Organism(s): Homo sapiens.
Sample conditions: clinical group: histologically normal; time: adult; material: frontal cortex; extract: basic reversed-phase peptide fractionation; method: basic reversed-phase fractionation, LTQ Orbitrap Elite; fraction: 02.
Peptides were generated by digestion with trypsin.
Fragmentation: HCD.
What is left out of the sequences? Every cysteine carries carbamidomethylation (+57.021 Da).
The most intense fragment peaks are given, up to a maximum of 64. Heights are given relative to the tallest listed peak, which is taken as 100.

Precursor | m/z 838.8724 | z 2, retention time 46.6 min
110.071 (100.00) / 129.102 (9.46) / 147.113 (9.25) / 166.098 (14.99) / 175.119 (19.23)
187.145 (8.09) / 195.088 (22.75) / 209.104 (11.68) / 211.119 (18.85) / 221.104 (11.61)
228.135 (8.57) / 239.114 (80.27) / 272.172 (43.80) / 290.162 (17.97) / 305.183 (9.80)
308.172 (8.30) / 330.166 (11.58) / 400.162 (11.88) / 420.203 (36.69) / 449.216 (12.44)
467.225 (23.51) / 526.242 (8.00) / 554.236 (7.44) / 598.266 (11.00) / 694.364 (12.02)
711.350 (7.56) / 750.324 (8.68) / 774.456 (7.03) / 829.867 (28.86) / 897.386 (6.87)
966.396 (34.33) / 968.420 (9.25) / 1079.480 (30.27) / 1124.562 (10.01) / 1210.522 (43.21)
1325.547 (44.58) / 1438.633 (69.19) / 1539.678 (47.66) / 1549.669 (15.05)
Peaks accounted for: imm. H 110.071, y1 175.119, a2 211.119, b2-H2O 221.104, b2 239.114, int TLD 330.166, y3 420.203, b4-H2O 449.216, b4 467.225, b5 598.266, b6 711.350, y6 750.324, prec-H2O++ 829.867, y8 966.396, y9 1079.480, y10 1210.522, y11 1325.547, y12 1438.633, y13 1539.678
What it could be:
1. HTLDMLESSQDNMR (0.99)
Monoisotopic mass: 1675.7294 Da; Share of listed intensity explained: 72%; Bonds covered: 9 of 13; From protein: Inactive phospholipase C-like protein 2 (PLCL2, Q9UPR0); Protein positions: 255-268; Species: Homo sapiens; Observed mass: 1675.730 Da; Residues the ladder does not order: E7-S8, S9-D11, N12-M13